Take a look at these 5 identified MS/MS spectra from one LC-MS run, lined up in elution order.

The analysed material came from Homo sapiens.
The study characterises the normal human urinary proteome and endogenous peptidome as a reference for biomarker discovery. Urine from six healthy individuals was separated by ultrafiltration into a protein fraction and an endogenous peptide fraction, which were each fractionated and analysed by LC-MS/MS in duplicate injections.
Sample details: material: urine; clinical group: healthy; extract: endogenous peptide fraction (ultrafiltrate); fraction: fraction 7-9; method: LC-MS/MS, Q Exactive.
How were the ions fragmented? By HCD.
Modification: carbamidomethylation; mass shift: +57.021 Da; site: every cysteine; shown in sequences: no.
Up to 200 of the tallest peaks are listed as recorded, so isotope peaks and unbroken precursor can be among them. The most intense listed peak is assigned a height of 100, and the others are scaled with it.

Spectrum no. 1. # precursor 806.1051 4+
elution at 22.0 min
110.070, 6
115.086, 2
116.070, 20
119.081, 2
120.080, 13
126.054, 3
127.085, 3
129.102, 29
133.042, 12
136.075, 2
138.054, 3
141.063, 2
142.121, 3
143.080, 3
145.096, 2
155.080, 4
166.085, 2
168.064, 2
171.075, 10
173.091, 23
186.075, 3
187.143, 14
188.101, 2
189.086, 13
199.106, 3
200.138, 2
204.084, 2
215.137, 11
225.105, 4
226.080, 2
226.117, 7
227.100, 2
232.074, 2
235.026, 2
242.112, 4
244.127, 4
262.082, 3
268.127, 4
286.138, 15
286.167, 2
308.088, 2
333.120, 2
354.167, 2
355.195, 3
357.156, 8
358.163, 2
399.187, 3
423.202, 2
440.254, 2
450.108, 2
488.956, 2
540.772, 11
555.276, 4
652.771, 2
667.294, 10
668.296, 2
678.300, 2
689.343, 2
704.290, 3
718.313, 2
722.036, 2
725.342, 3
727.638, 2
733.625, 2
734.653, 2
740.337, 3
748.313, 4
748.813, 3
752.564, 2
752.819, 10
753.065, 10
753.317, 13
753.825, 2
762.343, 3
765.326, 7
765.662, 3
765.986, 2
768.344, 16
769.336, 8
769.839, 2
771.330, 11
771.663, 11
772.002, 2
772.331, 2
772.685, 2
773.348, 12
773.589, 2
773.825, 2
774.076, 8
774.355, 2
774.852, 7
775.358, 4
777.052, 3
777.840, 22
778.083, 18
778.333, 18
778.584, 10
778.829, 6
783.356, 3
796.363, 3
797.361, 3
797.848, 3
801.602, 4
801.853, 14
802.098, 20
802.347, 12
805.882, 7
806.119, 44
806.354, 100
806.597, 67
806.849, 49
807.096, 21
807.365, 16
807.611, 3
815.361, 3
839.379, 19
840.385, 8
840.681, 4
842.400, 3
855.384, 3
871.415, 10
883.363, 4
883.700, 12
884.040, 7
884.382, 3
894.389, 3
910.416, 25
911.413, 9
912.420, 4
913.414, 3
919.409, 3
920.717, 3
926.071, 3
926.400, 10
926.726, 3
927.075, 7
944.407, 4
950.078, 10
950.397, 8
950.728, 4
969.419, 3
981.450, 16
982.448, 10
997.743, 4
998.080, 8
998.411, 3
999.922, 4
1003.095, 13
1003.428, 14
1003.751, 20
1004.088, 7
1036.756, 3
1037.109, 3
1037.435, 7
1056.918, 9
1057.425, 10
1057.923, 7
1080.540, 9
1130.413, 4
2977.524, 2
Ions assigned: [(667.294, "y5"), (768.344, "y6"), (839.379, "y7"), (910.416, "y8"), (981.450, "y9"), (555.276, "y10(2+)"), (773.348, "y19(3+)"), (840.681, "y21(3+)"), (883.363, "y22(3+)"), (926.071, "y23(3+)"), (1003.095, "y25(3+)"), (752.564, "y25(4+)"), (1036.756, "y26(3+)"), (215.137, "b2"), (718.313, "b12(2+)"), (774.852, "b13(2+)"), (919.409, "b15(2+)"), (1056.918, "b17(2+)"), (771.330, "b19(3+)"), (748.313, "y13-H2O(2+)"), (357.156, "b3-H2O"), (187.143, "a2"), (801.602, "precursor-H2O(4+)"), (801.853, "precursor-NH3(4+)"), (226.117, "int(AAT-H2O)"), (244.127, "int(AAT)"), (333.120, "int(TCA)"), (450.108, "int(CEC)"), (120.080, "immonium F"), (133.042, "immonium C(cam)"), (358.163, "b3-H2O iso1"), (668.296, "y5 iso1"), (748.813, "y13-H2O(2+) iso1"), (771.663, "b19(3+) iso1"), (772.002, "b19(3+) iso2"), (772.331, "b19(3+) iso3"), (775.358, "b13(2+) iso1"), (802.098, "precursor-NH3(4+) iso1"), (802.347, "precursor-NH3(4+) iso2"), (840.385, "y7 iso1"), (911.413, "y8 iso1"), (912.420, "y8 iso2"), (926.400, "y23(3+) iso1"), (926.726, "y23(3+) iso2"), (982.448, "y9 iso1"), (1003.428, "y25(3+) iso1"), (1057.425, "b17(2+) iso1"), (1057.923, "b17(2+) iso2")]
ID: ITCAKQDSCRSQLCECDKAAATCFARN
Certainty: secure
Close rivals: nothing close
Source protein: Phospholipase A2, membrane associated (PLA2G2A, P14555)
Order not shown by the fragments: C3-A4, D7-S8, C9-Q12, C14-E15, C16-D17, C23-N27

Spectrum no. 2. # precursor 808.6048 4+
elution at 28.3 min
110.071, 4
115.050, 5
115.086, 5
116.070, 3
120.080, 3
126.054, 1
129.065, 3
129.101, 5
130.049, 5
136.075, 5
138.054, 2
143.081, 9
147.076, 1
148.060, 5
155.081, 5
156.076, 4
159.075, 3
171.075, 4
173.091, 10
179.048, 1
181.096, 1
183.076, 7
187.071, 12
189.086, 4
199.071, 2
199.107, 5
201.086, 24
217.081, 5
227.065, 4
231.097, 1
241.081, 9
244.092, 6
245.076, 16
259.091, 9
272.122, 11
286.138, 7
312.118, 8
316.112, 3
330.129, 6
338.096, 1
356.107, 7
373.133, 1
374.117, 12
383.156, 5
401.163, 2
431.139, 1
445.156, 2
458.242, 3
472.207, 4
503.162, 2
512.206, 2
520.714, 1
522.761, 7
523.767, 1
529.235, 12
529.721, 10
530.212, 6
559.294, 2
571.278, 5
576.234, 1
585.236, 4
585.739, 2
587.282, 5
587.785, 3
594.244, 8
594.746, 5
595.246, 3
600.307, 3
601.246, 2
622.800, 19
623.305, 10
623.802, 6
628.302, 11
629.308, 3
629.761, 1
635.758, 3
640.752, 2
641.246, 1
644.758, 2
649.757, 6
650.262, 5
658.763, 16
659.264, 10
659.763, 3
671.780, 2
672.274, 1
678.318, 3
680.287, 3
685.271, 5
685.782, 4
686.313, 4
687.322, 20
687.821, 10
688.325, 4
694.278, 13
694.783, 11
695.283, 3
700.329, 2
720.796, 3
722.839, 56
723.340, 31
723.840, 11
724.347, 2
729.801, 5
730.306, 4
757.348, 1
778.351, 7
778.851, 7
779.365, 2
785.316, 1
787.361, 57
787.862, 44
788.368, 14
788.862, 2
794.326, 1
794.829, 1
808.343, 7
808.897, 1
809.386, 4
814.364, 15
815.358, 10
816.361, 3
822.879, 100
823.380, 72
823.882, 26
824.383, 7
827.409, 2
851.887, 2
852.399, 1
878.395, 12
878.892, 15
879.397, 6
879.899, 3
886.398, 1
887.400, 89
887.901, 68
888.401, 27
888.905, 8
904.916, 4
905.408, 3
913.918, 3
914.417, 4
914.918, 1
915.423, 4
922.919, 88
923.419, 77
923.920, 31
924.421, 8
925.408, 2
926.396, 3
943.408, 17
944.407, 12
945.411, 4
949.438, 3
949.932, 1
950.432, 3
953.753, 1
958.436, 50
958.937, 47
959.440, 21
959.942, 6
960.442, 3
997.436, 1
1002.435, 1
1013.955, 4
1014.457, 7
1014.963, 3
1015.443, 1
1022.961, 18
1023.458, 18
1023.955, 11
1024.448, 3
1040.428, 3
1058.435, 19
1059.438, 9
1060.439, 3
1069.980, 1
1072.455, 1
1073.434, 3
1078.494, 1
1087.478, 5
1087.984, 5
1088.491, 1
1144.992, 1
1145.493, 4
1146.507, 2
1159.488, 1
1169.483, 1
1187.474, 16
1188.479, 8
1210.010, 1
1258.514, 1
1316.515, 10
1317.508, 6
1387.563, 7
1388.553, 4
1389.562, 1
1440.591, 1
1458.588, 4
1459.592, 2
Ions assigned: [(559.294, "y5"), (458.242, "y8(2+)"), (522.761, "y9(2+)"), (587.282, "y10(2+)"), (622.800, "y11(2+)"), (687.322, "y12(2+)"), (722.839, "y13(2+)"), (787.361, "y14(2+)"), (822.879, "y15(2+)"), (887.400, "y16(2+)"), (922.919, "y17(2+)"), (958.436, "y18(2+)"), (1022.961, "y19(2+)"), (1087.478, "y20(2+)"), (1144.992, "y21(2+)"), (953.753, "y26(3+)"), (115.050, "b2"), (244.092, "b3"), (373.133, "b4"), (529.235, "b5"), (628.302, "b6"), (814.364, "b8"), (943.408, "b9"), (472.207, "b9(2+)"), (1058.435, "b10"), (529.721, "b10(2+)"), (1187.474, "b11"), (594.244, "b11(2+)"), (1316.515, "b12"), (658.763, "b12(2+)"), (1387.563, "b13"), (694.278, "b13(2+)"), (1458.588, "b14"), (729.801, "b14(2+)"), (794.326, "b15(2+)"), (187.071, "y2-NH3"), (827.409, "y7-NH3"), (678.318, "y12-H2O(2+)"), (778.351, "y14-H2O(2+)"), (878.395, "y16-H2O(2+)"), (878.892, "y16-NH3(2+)"), (913.918, "y17-H2O(2+)"), (949.438, "y18-H2O(2+)"), (1013.955, "y19-H2O(2+)"), (512.206, "b5-NH3"), (1040.428, "b10-H2O"), (520.714, "b10-H2O(2+)"), (585.236, "b11-H2O(2+)"), (649.757, "b12-H2O(2+)"), (685.271, "b13-H2O(2+)"), (1440.591, "b14-H2O"), (720.796, "b14-H2O(2+)"), (785.316, "b15-H2O(2+)"), (600.307, "a6"), (1159.488, "a11"), (115.086, "int(AA-CO)"), (143.081, "int(AA)"), (173.091, "int(EA-CO)"), (183.076, "int(EA-H2O)"), (201.086, "int(EA)"), (217.081, "int(ED-CO)"), (227.065, "int(ED-H2O)"), (231.097, "int(EE-CO)"), (241.081, "int(EE-H2O)"), (245.076, "int(ED)"), (259.091, "int(EE)"), (272.122, "int(EAA)"), (286.138, "int(VGE)"), (312.118, "int(EEA-H2O)"), (316.112, "int(GEE)"), (330.129, "int(EEA)"), (356.107, "int(EED-H2O)"), (374.117, "int(EED)"), (401.163, "int(EEAA)"), (431.139, "int(GEED)"), (445.156, "int(DEEA)"), (503.162, "int(EEDE)"), (585.739, "b11-H2O(2+) iso1"), (587.785, "y10(2+) iso1"), (594.746, "b11(2+) iso1"), (595.246, "b11(2+) iso2"), (623.305, "y11(2+) iso1"), (623.802, "y11(2+) iso2"), (629.308, "b6 iso1"), (650.262, "b12-H2O(2+) iso1"), (659.264, "b12(2+) iso1"), (659.763, "b12(2+) iso2"), (687.821, "y12(2+) iso1"), (688.325, "y12(2+) iso2"), (694.783, "b13(2+) iso1"), (695.283, "b13(2+) iso2"), (723.340, "y13(2+) iso1"), (723.840, "y13(2+) iso2"), (724.347, "y13(2+) iso3"), (730.306, "b14(2+) iso1"), (778.851, "y14-H2O(2+) iso1"), (787.862, "y14(2+) iso1"), (788.368, "y14(2+) iso2"), (794.829, "b15(2+) iso1"), (823.380, "y15(2+) iso1"), (823.882, "y15(2+) iso2"), (824.383, "y15(2+) iso3"), (879.397, "y16-NH3(2+) iso1"), (879.899, "y16-NH3(2+) iso2"), (887.901, "y16(2+) iso1"), (888.401, "y16(2+) iso2"), (888.905, "y16(2+) iso3"), (914.417, "y17-H2O(2+) iso1"), (914.918, "y17-H2O(2+) iso2"), (923.419, "y17(2+) iso1"), (923.920, "y17(2+) iso2"), (924.421, "y17(2+) iso3"), (944.407, "b9 iso1"), (945.411, "b9 iso2"), (949.932, "y18-H2O(2+) iso1"), (950.432, "y18-H2O(2+) iso2"), (958.937, "y18(2+) iso1"), (959.440, "y18(2+) iso2"), (959.942, "y18(2+) iso3"), (1014.457, "y19-H2O(2+) iso1"), (1014.963, "y19-H2O(2+) iso2"), (1023.458, "y19(2+) iso1"), (1023.955, "y19(2+) iso2"), (1024.448, "y19(2+) iso3"), (1059.438, "b10 iso1"), (1060.439, "b10 iso2"), (1087.984, "y20(2+) iso1"), (1088.491, "y20(2+) iso2"), (1188.479, "b11 iso1"), (1317.508, "b12 iso1"), (1459.592, "b14 iso1")]
ID: GGEERVGEEDEEAAEAEAEAEEAERARQNA
Certainty: secure
Close rivals: nothing close
Source protein: Neurosecretory protein VGF (VGF, O15240)
Order not shown by the fragments: G7-E8, A23-R25, A26-A30

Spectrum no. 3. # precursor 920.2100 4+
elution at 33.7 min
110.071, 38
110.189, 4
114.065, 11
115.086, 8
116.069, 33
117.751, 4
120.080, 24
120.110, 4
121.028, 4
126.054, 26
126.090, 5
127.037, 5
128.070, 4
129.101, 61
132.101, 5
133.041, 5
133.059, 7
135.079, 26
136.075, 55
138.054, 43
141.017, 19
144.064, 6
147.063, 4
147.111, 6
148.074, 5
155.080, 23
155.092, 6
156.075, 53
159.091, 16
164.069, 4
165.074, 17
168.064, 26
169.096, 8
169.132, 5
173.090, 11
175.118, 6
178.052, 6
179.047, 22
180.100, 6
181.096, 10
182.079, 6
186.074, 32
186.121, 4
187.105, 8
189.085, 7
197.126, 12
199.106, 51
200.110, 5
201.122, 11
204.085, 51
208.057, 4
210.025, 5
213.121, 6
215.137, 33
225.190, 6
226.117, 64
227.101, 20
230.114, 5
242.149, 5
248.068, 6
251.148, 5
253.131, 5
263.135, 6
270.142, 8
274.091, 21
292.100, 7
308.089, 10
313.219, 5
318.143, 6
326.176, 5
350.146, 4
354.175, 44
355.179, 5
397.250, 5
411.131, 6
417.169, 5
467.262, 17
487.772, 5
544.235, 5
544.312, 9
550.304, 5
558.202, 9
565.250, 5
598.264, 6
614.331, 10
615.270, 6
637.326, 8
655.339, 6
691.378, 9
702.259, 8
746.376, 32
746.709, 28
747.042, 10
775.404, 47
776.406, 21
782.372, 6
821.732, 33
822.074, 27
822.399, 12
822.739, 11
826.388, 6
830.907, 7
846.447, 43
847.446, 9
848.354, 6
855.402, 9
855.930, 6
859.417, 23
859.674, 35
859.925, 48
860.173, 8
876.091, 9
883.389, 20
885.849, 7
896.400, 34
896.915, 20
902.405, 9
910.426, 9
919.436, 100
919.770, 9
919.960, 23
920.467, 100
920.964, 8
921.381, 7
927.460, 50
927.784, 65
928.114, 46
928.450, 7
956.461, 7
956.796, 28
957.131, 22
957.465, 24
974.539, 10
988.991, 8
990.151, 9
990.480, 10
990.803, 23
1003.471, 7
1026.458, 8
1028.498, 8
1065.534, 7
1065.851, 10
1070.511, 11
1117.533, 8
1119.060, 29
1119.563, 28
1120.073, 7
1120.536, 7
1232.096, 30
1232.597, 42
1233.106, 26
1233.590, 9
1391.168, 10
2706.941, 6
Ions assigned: [(175.118, "y1"), (775.404, "y7"), (846.447, "y8"), (974.539, "y9"), (487.772, "y9(2+)"), (544.312, "y10(2+)"), (988.991, "y19(2+)"), (1119.060, "y21(2+)"), (746.376, "y21(3+)"), (1232.096, "y23(2+)"), (821.732, "y23(3+)"), (876.091, "y24(3+)"), (927.460, "y26(3+)"), (956.461, "y27(3+)"), (990.151, "y28(3+)"), (1070.511, "y30(3+)"), (859.417, "y16-NH3(2+)"), (691.378, "b6-H2O"), (215.137, "a2"), (313.219, "int(IKA)"), (318.143, "int(PGY)"), (354.175, "int(PQQ)"), (467.262, "int(LPQQ)"), (544.235, "int(PGYPE)"), (655.339, "int(PQQLTS)"), (120.080, "immonium F"), (136.075, "immonium Y"), (355.179, "int(PQQ) iso1"), (746.709, "y21(3+) iso1"), (747.042, "y21(3+) iso2"), (776.406, "y7 iso1"), (847.446, "y8 iso1"), (859.925, "y16-NH3(2+) iso1"), (956.796, "y27(3+) iso1"), (957.131, "y27(3+) iso2"), (957.465, "y27(3+) iso3"), (990.480, "y28(3+) iso1"), (1119.563, "y21(2+) iso1"), (1120.073, "y21(2+) iso2"), (1232.597, "y23(2+) iso1"), (1233.106, "y23(2+) iso2")]
ID: ELPQQLTSPGYPEPYGKGQESSTDIKAPEGFAVR via the M+1 peak
Certainty: probable
Close rivals: nothing close
Source protein: Complement C1r subcomponent-like protein (C1RL, Q9NZP8)
Order not shown by the fragments: E1-Q4, Q5-L6, P9-G10, P12-E13, P14-Y15, G16-D24, P28-V33

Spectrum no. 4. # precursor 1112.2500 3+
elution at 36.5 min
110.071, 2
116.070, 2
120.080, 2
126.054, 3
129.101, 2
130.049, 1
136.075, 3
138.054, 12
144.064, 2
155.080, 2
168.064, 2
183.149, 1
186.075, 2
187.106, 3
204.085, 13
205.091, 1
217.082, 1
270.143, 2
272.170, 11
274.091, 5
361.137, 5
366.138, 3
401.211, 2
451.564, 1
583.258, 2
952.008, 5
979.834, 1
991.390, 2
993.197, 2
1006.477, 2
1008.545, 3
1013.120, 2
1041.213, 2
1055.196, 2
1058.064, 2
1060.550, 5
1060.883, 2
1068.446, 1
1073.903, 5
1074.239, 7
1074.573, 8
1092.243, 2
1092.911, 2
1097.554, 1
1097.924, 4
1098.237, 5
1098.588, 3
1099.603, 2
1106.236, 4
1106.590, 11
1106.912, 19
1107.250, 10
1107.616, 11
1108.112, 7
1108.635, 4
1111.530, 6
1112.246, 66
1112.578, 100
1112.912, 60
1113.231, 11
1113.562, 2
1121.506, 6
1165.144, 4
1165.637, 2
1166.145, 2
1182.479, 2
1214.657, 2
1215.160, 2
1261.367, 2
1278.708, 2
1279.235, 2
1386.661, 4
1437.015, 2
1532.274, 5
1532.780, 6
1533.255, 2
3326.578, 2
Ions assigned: [(272.170, "y2"), (401.211, "y3"), (952.008, "y16(2+)"), (1008.545, "y17(2+)"), (1107.616, "y19(2+)"), (1214.657, "y21(2+)"), (1278.708, "y22(2+)"), (1073.903, "y28(3+)"), (1006.477, "b9"), (1121.506, "b10"), (1532.274, "b27(2+)"), (187.106, "a2"), (1106.236, "precursor-H2O(3+)"), (1112.246, "precursor(3+)"), (136.075, "immonium Y"), (1074.239, "y28(3+) iso1"), (1074.573, "y28(3+) iso2"), (1108.112, "y19(2+) iso1"), (1112.578, "precursor(3+) iso1"), (1112.912, "precursor(3+) iso2"), (1215.160, "y21(2+) iso1"), (1532.780, "b27(2+) iso1")]
ID: DVGSYQEKVDVVLGPIQLQTPPRREEEPR
Certainty: probable
Close rivals: nothing close
Source protein: Scavenger receptor cysteine-rich domain-containing protein DMBT1 (DMBT1, Q9UGM3)
Order not shown by the fragments: V2-E7, G14-E26, P28-R29

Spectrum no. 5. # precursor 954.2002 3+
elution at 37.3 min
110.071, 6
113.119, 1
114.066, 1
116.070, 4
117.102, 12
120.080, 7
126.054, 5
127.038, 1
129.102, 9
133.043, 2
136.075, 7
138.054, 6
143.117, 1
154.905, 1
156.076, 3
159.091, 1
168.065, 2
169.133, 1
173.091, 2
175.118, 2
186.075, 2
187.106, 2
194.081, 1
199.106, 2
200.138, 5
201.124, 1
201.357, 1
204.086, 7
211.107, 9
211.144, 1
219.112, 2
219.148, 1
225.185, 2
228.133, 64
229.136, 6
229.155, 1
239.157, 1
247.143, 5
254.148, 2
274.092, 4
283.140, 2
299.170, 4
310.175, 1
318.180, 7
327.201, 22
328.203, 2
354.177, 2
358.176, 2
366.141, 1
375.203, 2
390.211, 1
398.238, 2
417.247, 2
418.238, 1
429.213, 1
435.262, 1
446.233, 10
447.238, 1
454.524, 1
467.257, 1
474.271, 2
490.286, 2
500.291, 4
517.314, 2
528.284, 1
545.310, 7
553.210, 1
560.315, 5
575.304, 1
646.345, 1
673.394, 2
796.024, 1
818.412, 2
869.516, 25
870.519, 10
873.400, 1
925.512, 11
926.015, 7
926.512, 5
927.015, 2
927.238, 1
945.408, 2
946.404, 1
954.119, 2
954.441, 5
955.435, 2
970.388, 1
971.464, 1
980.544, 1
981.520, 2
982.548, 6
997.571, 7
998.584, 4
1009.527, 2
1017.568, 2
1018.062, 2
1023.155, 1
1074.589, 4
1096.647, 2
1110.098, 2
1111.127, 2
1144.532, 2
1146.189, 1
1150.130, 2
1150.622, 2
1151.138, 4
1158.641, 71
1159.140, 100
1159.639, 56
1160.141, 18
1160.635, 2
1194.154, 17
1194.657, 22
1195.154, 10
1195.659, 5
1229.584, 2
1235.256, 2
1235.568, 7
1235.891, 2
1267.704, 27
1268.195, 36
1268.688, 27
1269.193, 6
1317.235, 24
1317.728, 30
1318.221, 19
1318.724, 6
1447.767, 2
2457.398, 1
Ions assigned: [(175.118, "y1"), (390.211, "y3"), (560.315, "y5"), (673.394, "y6"), (869.516, "y8"), (435.262, "y8(2+)"), (997.571, "y9"), (1096.647, "y10"), (925.512, "y18(2+)"), (1017.568, "y20(2+)"), (1074.589, "y21(2+)"), (1110.098, "y22(2+)"), (1158.641, "y23(2+)"), (1194.154, "y24(2+)"), (1267.704, "y25(2+)"), (1317.235, "y26(2+)"), (228.133, "b2"), (327.201, "b3"), (474.271, "b4"), (545.310, "b5"), (1151.138, "b23(2+)"), (980.544, "y9-NH3"), (490.286, "y9-H2O(2+)"), (1150.130, "y23-NH3(2+)"), (211.107, "b2-NH3"), (310.175, "b3-NH3"), (528.284, "b5-NH3"), (200.138, "a2"), (517.314, "a5"), (201.124, "int(IS)"), (211.144, "int(LP)"), (219.112, "int(FA)"), (219.148, "int(VF-CO)"), (247.143, "int(VF)"), (283.140, "int(PAN)"), (299.170, "int(NAL)"), (318.180, "int(VFA)"), (354.177, "int(APAN)"), (375.203, "int(QVF)"), (467.257, "int(PANAL)"), (120.080, "immonium F"), (229.136, "b2 iso1"), (328.203, "b3 iso1"), (870.519, "y8 iso1"), (926.015, "y18(2+) iso1"), (926.512, "y18(2+) iso2"), (927.015, "y18(2+) iso3"), (1018.062, "y20(2+) iso1"), (1150.622, "y23-NH3(2+) iso1"), (1159.140, "y23(2+) iso1"), (1159.639, "y23(2+) iso2"), (1160.141, "y23(2+) iso3"), (1194.657, "y24(2+) iso1"), (1195.154, "y24(2+) iso2"), (1195.659, "y24(2+) iso3"), (1268.195, "y25(2+) iso1"), (1268.688, "y25(2+) iso2"), (1269.193, "y25(2+) iso3"), (1317.728, "y26(2+) iso1"), (1318.221, "y26(2+) iso2"), (1318.724, "y26(2+) iso3")]
ID: VQVFAPANALPARSEAAAVQPVIGISQR
Certainty: secure
Close rivals: nothing close
Source protein: Phosphoinositide-3-kinase-interacting protein 1 (PIK3IP1, Q96FE7)
Order not shown by the fragments: V1-Q2, A9-L10, P11-A18, P21-V22, G24-I25, S26-Q27